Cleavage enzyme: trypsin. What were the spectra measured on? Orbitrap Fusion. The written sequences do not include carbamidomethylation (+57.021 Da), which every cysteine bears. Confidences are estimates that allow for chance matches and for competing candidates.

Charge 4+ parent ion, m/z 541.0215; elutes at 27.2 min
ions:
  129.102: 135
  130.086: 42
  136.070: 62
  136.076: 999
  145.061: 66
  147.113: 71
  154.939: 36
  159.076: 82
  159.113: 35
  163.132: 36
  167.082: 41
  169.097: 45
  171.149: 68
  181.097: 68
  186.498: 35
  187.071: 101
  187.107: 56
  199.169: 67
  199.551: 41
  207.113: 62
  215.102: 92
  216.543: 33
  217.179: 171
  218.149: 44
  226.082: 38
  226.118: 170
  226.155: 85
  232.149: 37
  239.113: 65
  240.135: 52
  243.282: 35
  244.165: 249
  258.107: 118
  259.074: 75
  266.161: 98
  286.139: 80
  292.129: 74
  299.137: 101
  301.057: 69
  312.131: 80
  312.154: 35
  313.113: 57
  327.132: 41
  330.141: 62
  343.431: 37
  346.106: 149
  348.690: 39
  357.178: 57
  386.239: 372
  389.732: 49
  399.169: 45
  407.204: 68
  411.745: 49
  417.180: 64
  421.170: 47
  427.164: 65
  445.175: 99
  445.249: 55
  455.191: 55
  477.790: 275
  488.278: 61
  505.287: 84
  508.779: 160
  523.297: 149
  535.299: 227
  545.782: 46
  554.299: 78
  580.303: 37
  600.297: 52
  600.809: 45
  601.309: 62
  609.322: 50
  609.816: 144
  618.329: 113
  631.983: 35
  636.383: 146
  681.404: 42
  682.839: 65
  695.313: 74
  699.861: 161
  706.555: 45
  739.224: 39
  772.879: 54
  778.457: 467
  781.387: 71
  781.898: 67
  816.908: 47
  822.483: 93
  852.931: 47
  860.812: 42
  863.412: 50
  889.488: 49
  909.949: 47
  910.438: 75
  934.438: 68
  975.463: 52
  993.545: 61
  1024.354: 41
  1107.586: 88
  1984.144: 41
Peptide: GSVVDAAYYQNSQPATHKPK
Reliability: almost certain
Other candidates: none close
Chemical formula: C95H145N27O31; Share of listed intensity explained: 48%; Neutral mass: 2160.057 Da; Order taken from the database: G1-S2, D5-A6, S12-Q13, A15-K18
Ions assigned: 147.113 [y1]; 244.165 [y2]; 681.404 [y6]; 778.457 [y7]; 389.732 [y7 2+]; 993.545 [y9]; 1107.586 [y10]; 554.299 [y10 2+]; 618.329 [y11 2+]; 699.861 [y12 2+]; 781.387 [y13 2+]; 816.908 [y14 2+]; 909.949 [y16 2+]; 145.061 [b2]; 600.297 [b7]; 129.102 [y1-H2O]; 130.086 [y1-NH3]; 226.155 [y2-H2O]; 889.488 [y8-NH3]; 445.249 [y8-NH3 2+]; 545.782 [y10-NH3 2+]; 609.322 [y11-H2O 2+]; 609.816 [y11-NH3 2+]; 772.879 [y13-NH3 2+]; 226.118 [b3-H2O]; 258.107 [internal-DAA]; 286.139 [internal-VDA]; 312.131 [internal-QNS-H2O]; 330.141 [internal-QNS]; 357.178 [internal-VDAA]; 407.204 [internal-PATH]; 421.170 [internal-DAAY]; 455.191 [internal-YYQ]; 535.299 [internal-PATHK]; 136.076 [Imm-Y]